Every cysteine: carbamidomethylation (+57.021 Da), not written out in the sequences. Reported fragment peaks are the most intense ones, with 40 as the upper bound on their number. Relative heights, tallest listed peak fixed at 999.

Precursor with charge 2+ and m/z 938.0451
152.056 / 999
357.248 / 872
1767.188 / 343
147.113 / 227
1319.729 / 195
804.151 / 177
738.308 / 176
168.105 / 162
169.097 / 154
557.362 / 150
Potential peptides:
* KITTLEEIYLNSLPIK (0.60)
* other (0.40)
Peak identities: 357.25: y3 | 147.11: y1 | 557.36: b5

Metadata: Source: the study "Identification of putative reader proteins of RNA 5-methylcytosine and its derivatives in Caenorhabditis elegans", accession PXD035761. In terms of species, the sample is from Caenorhabditis elegans. Sample details: material: whole worm lysate, RNA bait pulldown; time: gravid adult; medium: NGM plates with E. coli HB101. Enzymatic digestion was performed using trypsin. Acquisition instrument: Q Exactive. The software merged each recognised isotope cluster into one peak at charge 1.